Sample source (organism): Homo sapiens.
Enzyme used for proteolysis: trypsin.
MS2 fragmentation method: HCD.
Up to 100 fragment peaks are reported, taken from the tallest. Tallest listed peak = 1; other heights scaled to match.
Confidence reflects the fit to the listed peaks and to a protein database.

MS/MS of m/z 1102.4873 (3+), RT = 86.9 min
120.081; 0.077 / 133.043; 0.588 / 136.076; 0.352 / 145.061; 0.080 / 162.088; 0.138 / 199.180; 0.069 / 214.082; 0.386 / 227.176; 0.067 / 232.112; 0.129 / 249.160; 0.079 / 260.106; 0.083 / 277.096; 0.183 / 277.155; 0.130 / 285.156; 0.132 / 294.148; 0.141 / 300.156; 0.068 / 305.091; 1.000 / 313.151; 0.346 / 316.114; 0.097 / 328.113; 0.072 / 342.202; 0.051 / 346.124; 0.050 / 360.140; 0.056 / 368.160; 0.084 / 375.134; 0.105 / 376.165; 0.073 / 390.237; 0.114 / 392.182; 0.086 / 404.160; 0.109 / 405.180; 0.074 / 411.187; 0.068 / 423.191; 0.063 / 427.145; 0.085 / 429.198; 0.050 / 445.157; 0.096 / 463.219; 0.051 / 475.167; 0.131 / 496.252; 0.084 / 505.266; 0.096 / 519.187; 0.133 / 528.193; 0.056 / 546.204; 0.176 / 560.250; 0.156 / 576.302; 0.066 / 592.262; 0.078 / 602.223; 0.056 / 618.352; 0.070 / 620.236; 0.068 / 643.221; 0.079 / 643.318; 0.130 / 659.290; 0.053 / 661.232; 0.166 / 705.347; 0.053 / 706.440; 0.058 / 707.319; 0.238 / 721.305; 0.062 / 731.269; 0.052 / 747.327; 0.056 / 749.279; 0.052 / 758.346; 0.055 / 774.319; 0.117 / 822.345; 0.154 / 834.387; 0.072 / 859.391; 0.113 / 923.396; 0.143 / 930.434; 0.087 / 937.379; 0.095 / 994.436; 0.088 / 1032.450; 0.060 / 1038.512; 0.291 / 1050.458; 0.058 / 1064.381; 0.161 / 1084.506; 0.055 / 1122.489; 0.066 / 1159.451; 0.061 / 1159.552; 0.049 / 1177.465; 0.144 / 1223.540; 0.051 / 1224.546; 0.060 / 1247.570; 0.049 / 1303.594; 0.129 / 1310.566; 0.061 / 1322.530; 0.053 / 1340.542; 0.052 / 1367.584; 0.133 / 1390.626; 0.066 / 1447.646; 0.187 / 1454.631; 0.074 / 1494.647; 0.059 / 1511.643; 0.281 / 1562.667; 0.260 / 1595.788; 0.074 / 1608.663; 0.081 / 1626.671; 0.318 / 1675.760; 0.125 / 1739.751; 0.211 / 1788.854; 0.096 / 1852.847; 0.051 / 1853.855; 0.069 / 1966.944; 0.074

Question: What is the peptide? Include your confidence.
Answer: SGC(+57.02)VDTEEADIYLLIDGSGSTQATDFHEM(+15.99)K
How sure: 0.99

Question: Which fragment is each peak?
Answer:
b3+: 305.091
imm C(cam): 133.043
imm Y: 136.076
y15+: 1626.671
y14+: 1511.643
y15-CH4SO+: 1562.667
y5+: 707.319
y16+: 1739.751
y14-CH4SO+: 1447.646
a3+: 277.096
b10+: 1064.381
y4+: 560.250
y6+: 822.345
b11+: 1177.465
y7+: 923.396
y2+: 294.148
y12+: 1367.584
b5+: 519.187
internal DTEE: 475.167
y5-CH4SO+: 643.318
internal IY: 277.155
y12-CH4SO+: 1303.594
internal C(+57.02)V-CO: 232.112
y16-CH4SO+: 1675.760
internal IYL: 390.237
y7-CH4SO+: 859.391
b4+: 404.160
internal C(+57.02)VD: 375.134
internal EAD: 316.114
internal DIYL: 505.266
internal EEAD: 445.157
y8+: 994.436
y8-CH4SO+: 930.434
internal DIY: 392.182
y4-CH4SO+: 496.252
internal C(+57.02)V: 260.106
y15-H2O+: 1608.663
b2+: 145.061
internal IY-CO: 249.160
imm F: 120.081
y3-H2O+: 405.180
y13+: 1454.631
a4+: 376.165
internal DTE-H2O: 328.113
internal LL-CO: 199.180
y17+ iso1: 1853.855
internal ADI: 300.156
b6+: 620.236
internal LL: 227.176
y13-CH4SO+: 1390.626
y9+: 1122.489
y3+: 423.191
y11+: 1310.566
b11-H2O+: 1159.451
y10+ iso1: 1224.546
y14-H2O++: 747.327
b6-H2O+: 602.223
internal TEE: 360.140
y6-CH4SO+: 758.346
b12-H2O+: 1322.530
b7+: 749.279
b12+: 1340.542
b7-H2O+: 731.269
y17+: 1852.847
internal LID: 342.202
internal ADIY: 463.219
y10+: 1223.540
internal EADI: 429.198
internal DTE: 346.124

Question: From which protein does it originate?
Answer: Collagen alpha-6(VI) chain (COL6A6, A6NMZ7), residues 427 to 456.

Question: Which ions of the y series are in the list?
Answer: y2, y3, y4, y5, y6, y7, y8, y9, y10, y11, y12, y13, y14, y15, y16 and y17.

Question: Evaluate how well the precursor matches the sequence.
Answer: We calculate m/z 1102.4869, so the error is +0.4 ppm.

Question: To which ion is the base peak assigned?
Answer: Peak m/z 305.091 -> b3+: the first 3 residues (SGC), charge 1+.